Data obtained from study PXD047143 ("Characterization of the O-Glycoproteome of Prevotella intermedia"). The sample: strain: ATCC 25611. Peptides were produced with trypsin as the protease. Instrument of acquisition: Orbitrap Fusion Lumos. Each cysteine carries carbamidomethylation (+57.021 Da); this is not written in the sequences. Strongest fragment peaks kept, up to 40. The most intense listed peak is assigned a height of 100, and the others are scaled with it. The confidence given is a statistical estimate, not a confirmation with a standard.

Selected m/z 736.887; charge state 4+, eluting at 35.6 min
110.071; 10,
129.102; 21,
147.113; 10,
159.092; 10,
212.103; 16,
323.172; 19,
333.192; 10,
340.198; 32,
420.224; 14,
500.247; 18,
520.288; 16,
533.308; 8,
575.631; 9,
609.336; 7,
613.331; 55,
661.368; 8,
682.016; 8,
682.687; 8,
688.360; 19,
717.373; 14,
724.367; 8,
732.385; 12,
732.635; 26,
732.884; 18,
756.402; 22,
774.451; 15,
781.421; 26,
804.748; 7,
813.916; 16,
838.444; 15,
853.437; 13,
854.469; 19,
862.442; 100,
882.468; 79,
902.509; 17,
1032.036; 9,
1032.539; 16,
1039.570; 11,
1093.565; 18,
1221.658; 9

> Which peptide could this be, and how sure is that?
RDVEIPATPNKPN[Deamidated]GGSTGLHQIQLSWK
Reliability: high

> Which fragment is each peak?
mz,ion
110.071,imm. H
129.102,y1-18
147.113,y1
159.092,imm. W
212.103,internal PN
333.192,y2
340.198,internal PNK
420.224,y3
500.247,b4
520.288,y8^2+
533.308,y4
609.336,internal PATPNK
613.331,b5
661.368,y5
688.360,y19^3+
717.373,b13^2+
724.367,b21^3+
732.385,precursor-18^4+
732.635,precursor-17^4+
732.884,precursor-17^4+ 13C
756.402,y14^2+
774.451,y6
781.421,b7
804.748,b23^3+
813.916,y15^2+
853.437,y16-18^2+
854.469,a8
862.442,y16^2+
882.468,b8
902.509,y7
1032.036,y19^2+
1032.539,y19^2+ 13C
1039.570,y8
1093.565,b10
1221.658,b11